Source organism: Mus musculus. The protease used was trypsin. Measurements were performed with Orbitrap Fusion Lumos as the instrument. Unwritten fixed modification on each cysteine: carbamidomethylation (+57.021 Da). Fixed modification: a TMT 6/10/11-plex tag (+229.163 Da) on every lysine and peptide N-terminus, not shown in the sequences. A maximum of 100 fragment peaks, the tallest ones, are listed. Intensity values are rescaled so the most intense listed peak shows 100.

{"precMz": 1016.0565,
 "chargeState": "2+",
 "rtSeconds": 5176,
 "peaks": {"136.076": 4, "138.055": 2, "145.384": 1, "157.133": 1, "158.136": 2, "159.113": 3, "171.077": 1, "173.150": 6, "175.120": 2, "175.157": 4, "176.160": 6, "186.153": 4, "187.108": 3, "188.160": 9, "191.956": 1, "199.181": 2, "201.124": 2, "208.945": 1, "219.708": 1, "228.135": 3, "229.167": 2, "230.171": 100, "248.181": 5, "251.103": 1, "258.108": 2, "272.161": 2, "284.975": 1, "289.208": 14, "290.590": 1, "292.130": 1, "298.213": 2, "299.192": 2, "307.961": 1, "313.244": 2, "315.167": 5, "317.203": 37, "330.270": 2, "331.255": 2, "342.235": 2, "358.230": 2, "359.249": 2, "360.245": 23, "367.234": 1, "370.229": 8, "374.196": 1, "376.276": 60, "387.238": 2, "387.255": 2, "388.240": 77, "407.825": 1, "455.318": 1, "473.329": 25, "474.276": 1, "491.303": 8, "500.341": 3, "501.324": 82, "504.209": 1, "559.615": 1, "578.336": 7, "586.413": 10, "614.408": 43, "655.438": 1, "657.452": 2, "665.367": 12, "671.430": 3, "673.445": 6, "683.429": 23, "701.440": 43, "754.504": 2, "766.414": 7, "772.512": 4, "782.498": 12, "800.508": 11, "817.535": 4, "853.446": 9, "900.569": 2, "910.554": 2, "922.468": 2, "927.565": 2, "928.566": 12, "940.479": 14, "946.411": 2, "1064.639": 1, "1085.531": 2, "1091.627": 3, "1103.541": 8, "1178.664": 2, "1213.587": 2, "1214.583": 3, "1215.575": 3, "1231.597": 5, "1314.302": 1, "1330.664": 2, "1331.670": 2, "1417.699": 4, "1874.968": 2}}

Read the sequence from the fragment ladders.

Precursor record: m/z 1016.0565 | charge 2+ | neutral mass 2030.098 Da.

y ions, from the C-terminus, starting at water plus a proton (19.018):
y1 376.276: +357.258 = K(+229.16)
y2 491.303: +115.027 = D
y3 578.336: +87.033 = S
y4 665.367: +87.031 = S
y5 766.414: +101.047 = T
y6 853.446: +87.032 = S
y7 940.479: +87.033 = S
y8 1103.541: +163.062 = Y
y9 1231.597: +128.056 = Q
y10 1330.664: +99.067 = V
y11 1417.699: +87.035 = S
Last y -> MH+ (whole peptide): 613.41 = unidentified residues

The b ladder begins at 1.007 (a proton) and is read from the N-terminus:
b1 317.203: +316.196 = S with the terminal +229.16
b2 388.240: +71.037 = A
b3 501.324: +113.084 = L/I
b4 614.408: +113.084 = L/I
b5 701.440: +87.032 = S
b6 800.508: +99.068 = V
b7 928.566: +128.058 = Q
b8 1091.627: +163.061 = Y
b9 1178.664: +87.037 = S

SALLSVQYSSTSSDK, calculated mass 2030.094 Da, is the peptide that was matched. Caveat: nothing in these steps tells L from I.

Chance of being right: 99%
Fragment matches: {"intact tag": 230.171, "b3": 501.324, "b2": 388.240, "y1": 376.276, "b4": 614.408, "b5": 701.440, "b1": 317.203, "a3": 473.329, "a2": 360.245, "b5-H2O": 683.429, "y7": 940.479, "a1": 289.208, "y4": 665.367, "b7": 928.566, "b6-H2O": 782.498, "b6": 800.508, "a4": 586.413, "y6": 853.446, "y8": 1103.541, "y2": 491.303, "b2-H2O": 370.229, "y5": 766.414, "y3": 578.336, "a5": 673.445, "y9": 1231.597, "SVQ internal": 315.167, "a6": 772.512, "y11": 1417.699, "imm(Y)": 136.076, "b8": 1091.627, "VQ internal": 228.135, "y9-NH3 iso1": 1215.575, "y9-NH3": 1214.583, "SV internal": 187.108, "SV-CO internal": 159.113, "a7": 900.569, "y10 iso1": 1331.670, "y8-H2O": 1085.531, "y10": 1330.664, "LS internal": 201.124, "y1-NH3": 359.249, "y7-H2O": 922.468, "ALL internal": 298.213, "b9": 1178.664, "y9-H2O": 1213.587, "b7-H2O": 910.554, "QY internal": 292.130, "YS internal": 251.103, "y2-NH3": 474.276}